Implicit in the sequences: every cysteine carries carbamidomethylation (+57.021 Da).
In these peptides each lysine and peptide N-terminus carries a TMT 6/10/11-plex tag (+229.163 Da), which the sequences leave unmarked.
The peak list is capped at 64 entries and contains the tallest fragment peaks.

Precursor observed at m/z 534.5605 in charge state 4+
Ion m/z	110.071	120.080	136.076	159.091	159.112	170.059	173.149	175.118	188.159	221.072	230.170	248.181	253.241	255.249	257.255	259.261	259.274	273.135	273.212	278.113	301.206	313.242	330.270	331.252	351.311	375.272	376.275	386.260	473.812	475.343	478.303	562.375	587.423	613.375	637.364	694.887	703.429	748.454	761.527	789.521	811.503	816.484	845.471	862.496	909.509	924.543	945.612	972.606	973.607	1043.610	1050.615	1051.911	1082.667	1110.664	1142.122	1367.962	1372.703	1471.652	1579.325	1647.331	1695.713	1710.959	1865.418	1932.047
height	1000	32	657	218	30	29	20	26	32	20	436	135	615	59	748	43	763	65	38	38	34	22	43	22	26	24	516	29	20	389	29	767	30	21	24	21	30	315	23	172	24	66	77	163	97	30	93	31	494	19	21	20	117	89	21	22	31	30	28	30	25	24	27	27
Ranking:
* KTTPSHYNWSVK [0.99]
Elemental formula: C90[13C]12H158N21[15N]3O25
Explained intensity: 62%
Bond coverage: 9 of 11
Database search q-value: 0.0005
From protein: Large subunit ribosomal protein L37e (MGAL_10B070291, A0A8B6BGD5)
Protein positions: 37-48
Precursor neutral mass: 2134.213 Da
Order not shown by the fragments: P4-S5
Labelled peaks: 376.275 is y1; 475.343 is y2; 562.375 is y3; 748.454 is y4; 862.496 is y5; 587.423 is b1; 789.521 is b3; 973.607 is b5; 1110.664 is b6; 637.364 is b7(2+); 845.471 is y5-17; 386.260 is b3-18(2+); 478.303 is b5-18(2+); 761.527 is a3; 945.612 is a5; 1082.667 is a6; 278.113 is int. YN; 110.071 is immonium H; 136.076 is immonium Y; 159.091 is immonium W; 230.170 is cleaved tag

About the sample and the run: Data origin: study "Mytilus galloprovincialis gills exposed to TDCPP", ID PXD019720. Derived from Mytilus galloprovincialis. Sample details: run type: fraction series; material: gills; mixed conditions: control, solvent control (acetone) and TDCPP 10 µg/L at 7 and 28 days; extract: high pH reversed-phase peptide fraction; fraction: fraction 8. Proteolytic enzyme: trypsin. The instrument in this experiment was LTQ Orbitrap Elite.